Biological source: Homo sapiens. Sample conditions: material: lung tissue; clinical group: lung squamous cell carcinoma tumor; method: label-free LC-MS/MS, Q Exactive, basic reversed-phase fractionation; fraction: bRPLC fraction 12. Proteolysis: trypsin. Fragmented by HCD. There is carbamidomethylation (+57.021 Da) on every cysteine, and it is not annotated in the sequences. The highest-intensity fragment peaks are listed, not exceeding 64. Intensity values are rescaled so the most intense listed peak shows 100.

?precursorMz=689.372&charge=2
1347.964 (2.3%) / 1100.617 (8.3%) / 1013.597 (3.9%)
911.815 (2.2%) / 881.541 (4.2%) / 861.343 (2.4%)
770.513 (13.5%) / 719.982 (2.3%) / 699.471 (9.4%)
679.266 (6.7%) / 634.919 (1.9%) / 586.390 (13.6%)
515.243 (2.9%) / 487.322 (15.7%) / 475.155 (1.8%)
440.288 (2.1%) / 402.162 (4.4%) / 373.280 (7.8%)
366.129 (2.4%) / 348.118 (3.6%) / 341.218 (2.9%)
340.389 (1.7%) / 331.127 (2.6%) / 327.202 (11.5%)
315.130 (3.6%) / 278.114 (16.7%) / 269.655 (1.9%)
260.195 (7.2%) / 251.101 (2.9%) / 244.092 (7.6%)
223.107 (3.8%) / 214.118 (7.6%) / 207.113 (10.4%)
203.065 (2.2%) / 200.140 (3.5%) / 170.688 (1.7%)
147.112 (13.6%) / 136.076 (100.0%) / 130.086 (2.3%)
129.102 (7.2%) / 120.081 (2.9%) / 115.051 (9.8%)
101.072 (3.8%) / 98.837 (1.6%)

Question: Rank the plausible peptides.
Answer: (+43.01)-AYSDQAIVNLLK [0.99]

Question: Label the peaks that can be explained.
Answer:
mz,ion
147.112,y1
260.195,y2
373.280,y3
487.322,y4
586.390,y5
699.471,y6
770.513,y7
1013.597,y9
1100.617,y10
115.051,b1
278.114,b2
679.266,b6
129.102,y1-H2O
130.086,y1-NH3
881.541,y8-NH3
203.065,int(SD)
214.118,int(VN)
223.107,int(YS-CO)
244.092,int(DQ)
251.101,int(YS)
315.130,int(DQA)
327.202,int(IVN)
341.218,int(NLL)
348.118,int(YSD-H2O)
366.129,int(YSD)
402.162,int(SDQA)
440.288,int(IVNL)
101.072,immonium Q
136.076,immonium Y

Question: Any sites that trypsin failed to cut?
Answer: None present.

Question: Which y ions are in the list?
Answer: y1, y2, y3, y4, y5, y6, y7, y9 and y10.